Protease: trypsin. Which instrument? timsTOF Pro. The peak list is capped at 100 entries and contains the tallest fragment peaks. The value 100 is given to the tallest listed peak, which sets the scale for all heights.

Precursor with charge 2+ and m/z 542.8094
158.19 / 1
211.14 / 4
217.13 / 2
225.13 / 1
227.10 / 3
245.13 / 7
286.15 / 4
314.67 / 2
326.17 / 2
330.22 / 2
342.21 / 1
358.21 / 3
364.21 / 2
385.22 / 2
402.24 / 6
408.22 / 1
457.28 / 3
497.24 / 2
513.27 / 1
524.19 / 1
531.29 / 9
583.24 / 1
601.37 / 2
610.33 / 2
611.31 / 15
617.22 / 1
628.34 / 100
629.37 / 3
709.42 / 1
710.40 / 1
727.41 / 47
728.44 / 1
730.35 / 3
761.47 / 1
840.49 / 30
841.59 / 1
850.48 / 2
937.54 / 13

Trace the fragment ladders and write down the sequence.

Precursor m/z 542.8094, charge 2+, neutral mass 1083.604 Da.

y ladder as read from the C-terminus, with water plus a proton (19.018) as the base:
y? 402.24: +383.22 = a gap that this step does not resolve
y? 531.29: +129.05 = E
y? 628.34: +97.05 = P
y? 727.41: +99.07 = V
y? 840.49: +113.08 = L/I
y? 937.54: +97.05 = P
Subtract the last y ion from the whole peptide (MH+): 147.07 = F

The b series is read from the N-terminus and starts from a proton (1.007):
b2 245.13: +244.12 = possibly F + P, or L/I + M (order not shown)
b3 358.21: +113.08 = L/I
b4 457.28: +99.07 = V

From these steps alone: FPLVPE{383.22}. Mass does not tell L from I, so L stands for either.

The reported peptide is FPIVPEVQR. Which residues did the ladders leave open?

383.22 Da is VQR, whose residues add up to 383.228.
Its calculated mass is 1083.608 Da, and the precursor gives 1083.604.

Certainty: 99%
Peaks accounted for: int PI (211.14), a2 (217.13), int PE (227.10), b2 (245.13), y2-NH3 (286.15), y5++ (314.67), int VPE (326.17), a3 (330.22), b3 (358.21), y6++ (364.21), y3-NH3 (385.22), y3 (402.24), b4 (457.28), y4-H2O (513.27), y4 (531.29), y5-H2O (610.33), y5-NH3 (611.31), y5 (628.34), y6 (727.41), y7 (840.49), y8 (937.54)